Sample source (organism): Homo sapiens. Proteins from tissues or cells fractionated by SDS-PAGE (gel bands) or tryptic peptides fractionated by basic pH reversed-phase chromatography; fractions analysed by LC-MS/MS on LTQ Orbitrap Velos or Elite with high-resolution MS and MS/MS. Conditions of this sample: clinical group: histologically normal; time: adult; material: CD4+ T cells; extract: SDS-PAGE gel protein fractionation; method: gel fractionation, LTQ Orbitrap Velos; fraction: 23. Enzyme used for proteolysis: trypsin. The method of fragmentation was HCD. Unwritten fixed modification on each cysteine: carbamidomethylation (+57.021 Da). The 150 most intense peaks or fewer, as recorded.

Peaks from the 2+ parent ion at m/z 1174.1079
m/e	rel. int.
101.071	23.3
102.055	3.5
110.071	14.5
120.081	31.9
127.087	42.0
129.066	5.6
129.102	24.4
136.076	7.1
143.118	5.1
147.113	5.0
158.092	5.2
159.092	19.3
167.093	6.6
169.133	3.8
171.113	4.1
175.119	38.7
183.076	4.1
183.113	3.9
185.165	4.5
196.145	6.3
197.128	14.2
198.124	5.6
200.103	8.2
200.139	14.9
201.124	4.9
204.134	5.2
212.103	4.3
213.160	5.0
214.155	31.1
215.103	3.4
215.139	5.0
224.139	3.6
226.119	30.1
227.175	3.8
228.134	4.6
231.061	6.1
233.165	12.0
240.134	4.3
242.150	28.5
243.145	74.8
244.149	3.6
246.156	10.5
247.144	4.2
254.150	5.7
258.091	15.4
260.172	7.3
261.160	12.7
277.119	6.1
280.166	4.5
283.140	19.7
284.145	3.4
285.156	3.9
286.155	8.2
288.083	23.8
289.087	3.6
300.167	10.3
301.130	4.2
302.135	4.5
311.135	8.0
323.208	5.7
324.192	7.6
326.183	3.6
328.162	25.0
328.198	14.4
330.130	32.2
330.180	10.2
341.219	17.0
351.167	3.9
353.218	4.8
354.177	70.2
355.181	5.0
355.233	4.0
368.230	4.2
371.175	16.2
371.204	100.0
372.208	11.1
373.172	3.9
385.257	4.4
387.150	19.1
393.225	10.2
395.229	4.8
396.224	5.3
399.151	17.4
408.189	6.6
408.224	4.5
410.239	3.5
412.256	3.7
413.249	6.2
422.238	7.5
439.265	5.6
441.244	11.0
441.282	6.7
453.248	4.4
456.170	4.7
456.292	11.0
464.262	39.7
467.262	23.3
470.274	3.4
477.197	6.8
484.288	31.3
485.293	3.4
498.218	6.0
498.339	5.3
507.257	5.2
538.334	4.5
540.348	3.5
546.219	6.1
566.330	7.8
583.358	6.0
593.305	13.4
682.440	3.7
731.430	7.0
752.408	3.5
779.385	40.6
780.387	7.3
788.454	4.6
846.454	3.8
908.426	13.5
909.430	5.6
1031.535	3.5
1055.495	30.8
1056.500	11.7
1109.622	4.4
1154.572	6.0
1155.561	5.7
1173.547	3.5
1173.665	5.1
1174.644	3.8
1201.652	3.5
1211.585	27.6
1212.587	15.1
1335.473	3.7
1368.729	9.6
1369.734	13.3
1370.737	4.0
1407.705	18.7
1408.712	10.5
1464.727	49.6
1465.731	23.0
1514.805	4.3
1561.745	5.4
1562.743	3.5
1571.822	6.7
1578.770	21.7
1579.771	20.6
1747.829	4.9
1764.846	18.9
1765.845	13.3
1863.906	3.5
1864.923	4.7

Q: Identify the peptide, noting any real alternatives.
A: [+43.0058]-AKQIVWNGPVGVFEWEAFAR
ID confidence: 0.99

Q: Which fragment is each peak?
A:
- b3, 371.204
- b2, 243.145
- b3-NH3, 354.177
- y13, 1464.727
- y6, 779.385
- y4, 464.262
- y1, 175.119
- imm(F), 120.081
- b4, 484.288
- int. QI-CO, 214.155
- y8, 1055.495
- b2-NH3, 226.119
- int. QI, 242.150
- y10, 1211.585
- imm(Q), 101.071
- b4-NH3, 467.262
- y13 isotope, 1465.731
- y14, 1578.770
- y14 isotope, 1579.771
- imm(W), 159.092
- y15, 1764.846
- y12, 1407.705
- int. QIV, 341.219
- y10 isotope, 1212.587
- int. PV, 197.128
- y7, 908.426
- y5, 593.305
- y15 isotope, 1765.845
- y8 isotope, 1056.500
- b3 isotope, 372.208
- a4, 456.292
- y12 isotope, 1408.712
- y2, 246.156
- y3, 393.225
- int. VW, 286.155
- b5-NH3, 566.330
- y6 isotope, 780.387
- int. FE, 277.119
- y9, 1154.572
- b5, 583.358
- int. GPV, 254.150
- y7 isotope, 909.430
- y14-NH3, 1561.745
- y1-NH3, 158.092
- b3-NH3 isotope, 355.181
- int. IV, 213.160
- y15-NH3, 1747.829
- int. PVGV, 353.218
- y16 isotope, 1864.923
- int. IV-CO, 185.165
- int. VF, 247.144
- int. WN, 301.130
- int. PV-CO, 169.133
- b2 isotope, 244.149
- imm(E), 102.055
- y16, 1863.906
- b6-NH3, 752.408
- y14-NH3 isotope, 1562.743
- b4 isotope, 485.293

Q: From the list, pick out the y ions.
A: y1, y2, y3, y4, y5, y6, y7, y8, y9, y10, y12, y13, y14, y15 and y16.